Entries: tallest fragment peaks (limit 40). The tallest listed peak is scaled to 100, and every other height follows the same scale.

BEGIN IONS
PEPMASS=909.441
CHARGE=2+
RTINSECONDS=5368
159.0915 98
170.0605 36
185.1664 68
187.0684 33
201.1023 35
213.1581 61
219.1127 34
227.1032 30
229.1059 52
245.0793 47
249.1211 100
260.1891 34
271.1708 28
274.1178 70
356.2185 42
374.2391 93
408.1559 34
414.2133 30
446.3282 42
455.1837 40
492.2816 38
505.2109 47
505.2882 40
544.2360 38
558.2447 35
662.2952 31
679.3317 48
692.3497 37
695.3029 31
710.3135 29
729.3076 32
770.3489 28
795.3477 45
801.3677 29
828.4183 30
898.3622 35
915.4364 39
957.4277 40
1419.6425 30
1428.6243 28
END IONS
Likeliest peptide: LVWPMEFSHWMNIK, moderate
Neutral mass: 1816.867 Da
Assignments: 374.2391 -> y3; 505.2882 -> y4; 828.4183 -> y6; 915.4364 -> y7; 1419.6425 -> y11; 213.1581 -> b2; 185.1664 -> a2; 408.1559 -> MEF internal; 455.1837 -> HWM internal; 505.2109 -> PMEF internal; 558.2447 -> FSHW internal; 159.0915 -> imm W

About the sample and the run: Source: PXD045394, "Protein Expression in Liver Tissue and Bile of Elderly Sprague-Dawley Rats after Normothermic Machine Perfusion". Species sampled: Rattus norvegicus. Experimental condition: strain: Sprague-Dawley; material: liver tissue. Protease: trypsin. Instrument | impact II.